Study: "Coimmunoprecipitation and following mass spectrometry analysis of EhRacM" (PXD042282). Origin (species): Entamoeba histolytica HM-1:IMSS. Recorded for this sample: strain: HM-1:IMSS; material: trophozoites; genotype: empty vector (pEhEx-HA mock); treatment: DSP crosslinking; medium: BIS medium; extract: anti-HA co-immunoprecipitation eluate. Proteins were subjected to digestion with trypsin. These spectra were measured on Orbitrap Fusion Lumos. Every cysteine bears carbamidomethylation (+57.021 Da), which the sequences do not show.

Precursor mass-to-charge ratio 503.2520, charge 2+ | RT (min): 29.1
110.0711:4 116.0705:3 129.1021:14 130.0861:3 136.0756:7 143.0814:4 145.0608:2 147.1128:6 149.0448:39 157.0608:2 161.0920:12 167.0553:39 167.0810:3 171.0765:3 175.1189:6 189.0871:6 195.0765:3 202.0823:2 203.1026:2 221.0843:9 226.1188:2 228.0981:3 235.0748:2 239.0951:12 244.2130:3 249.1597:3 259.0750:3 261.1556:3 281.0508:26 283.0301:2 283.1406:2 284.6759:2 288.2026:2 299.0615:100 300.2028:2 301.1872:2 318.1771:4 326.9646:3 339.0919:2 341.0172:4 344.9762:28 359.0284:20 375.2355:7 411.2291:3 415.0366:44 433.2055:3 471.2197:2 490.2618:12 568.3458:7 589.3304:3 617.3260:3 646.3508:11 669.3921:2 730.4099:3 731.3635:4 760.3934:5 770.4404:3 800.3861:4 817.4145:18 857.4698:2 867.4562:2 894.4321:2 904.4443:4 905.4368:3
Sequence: TSGNGVDSLR
Assignment confidence: 0.99
Other contenders: none found
Elemental formula: C39H68N14O17 | Calculated monoisotopic mass: 1004.4887 Da | Mass error: +0.8 ppm | Matched intensity: 18% | Backbone bonds with an ion: 9 of 9 | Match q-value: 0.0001 | Protein: ADF-H domain-containing protein (EHI_118750, C4LYM3) | Observed mass: 1004.489 Da
Identified fragments:
- a2, 161.0920
- b2-H2O, 171.0765
- y1, 175.1189
- b2, 189.0871
- b3-H2O, 228.0981
- y2, 288.2026
- y3, 375.2355
- y4, 490.2618
- y5, 589.3304
- y6, 646.3508
- y7, 760.3934
- y8-NH3, 800.3861
- y8, 817.4145
- y9, 904.4443